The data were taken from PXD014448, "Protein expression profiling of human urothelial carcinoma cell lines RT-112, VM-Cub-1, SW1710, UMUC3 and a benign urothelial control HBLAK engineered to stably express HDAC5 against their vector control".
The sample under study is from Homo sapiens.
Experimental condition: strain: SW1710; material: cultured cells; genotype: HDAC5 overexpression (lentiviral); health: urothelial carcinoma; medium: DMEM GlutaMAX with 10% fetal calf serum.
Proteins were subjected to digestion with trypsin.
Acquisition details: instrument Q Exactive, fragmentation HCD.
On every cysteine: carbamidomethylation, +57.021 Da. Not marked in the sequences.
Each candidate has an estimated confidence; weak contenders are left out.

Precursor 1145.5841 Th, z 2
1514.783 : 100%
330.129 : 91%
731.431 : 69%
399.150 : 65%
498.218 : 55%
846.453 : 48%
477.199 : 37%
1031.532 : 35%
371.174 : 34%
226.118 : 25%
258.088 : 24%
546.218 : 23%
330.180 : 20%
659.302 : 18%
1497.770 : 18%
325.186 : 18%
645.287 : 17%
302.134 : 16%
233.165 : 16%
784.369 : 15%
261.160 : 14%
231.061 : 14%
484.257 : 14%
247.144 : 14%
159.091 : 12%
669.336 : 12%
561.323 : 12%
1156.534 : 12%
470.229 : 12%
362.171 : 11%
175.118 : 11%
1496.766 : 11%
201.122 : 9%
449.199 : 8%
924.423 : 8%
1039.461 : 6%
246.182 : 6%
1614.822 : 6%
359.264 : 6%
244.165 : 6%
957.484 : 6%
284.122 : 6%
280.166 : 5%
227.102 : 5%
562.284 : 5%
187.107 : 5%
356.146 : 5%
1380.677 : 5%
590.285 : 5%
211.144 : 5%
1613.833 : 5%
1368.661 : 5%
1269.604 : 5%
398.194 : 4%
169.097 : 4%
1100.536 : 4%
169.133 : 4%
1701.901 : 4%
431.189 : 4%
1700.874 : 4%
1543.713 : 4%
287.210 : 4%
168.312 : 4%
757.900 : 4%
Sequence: DDVFLSVPCILGQN[Deamidated]GISDLVK
Match confidence: 99%
Error: -1.1 ppm
Matched intensity: 64%
Bonds covered: 12 of 20
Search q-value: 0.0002
From protein: L-lactate dehydrogenase A chain (LDHA, P00338)
Position in protein: 285-305
Protein's organism: Homo sapiens
Order taken from the database: P8-L11, G12-Q13, G15-I16, S17-D18, V20-K21
Annotated peaks: 169.097 -> internal SV-H2O, 187.107 -> internal SV, 201.122 -> internal LS, 231.061 -> b2, 233.165 -> internal FL-CO, 246.182 -> y2, 247.144 -> internal VF, 258.088 -> internal PC, 261.160 -> internal FL, 302.134 -> a3, 330.129 -> b3, 359.264 -> y3, 362.171 -> internal DVF, 371.174 -> internal PCI, 449.199 -> a4, 477.199 -> b4, 484.257 -> internal PCIL, 561.323 -> y5, 562.284 -> a5, 590.285 -> b5, 659.302 -> b6-H2O, 669.336 -> internal PCILGQ, 731.431 -> y7, 757.900 -> y14^2+, 846.453 -> y8, 957.484 -> y9-NH3, 1031.532 -> y10, 1496.766 -> y14-H2O, 1497.770 -> y14-NH3, 1514.783 -> y14, 1613.833 -> y15, 1700.874 -> y16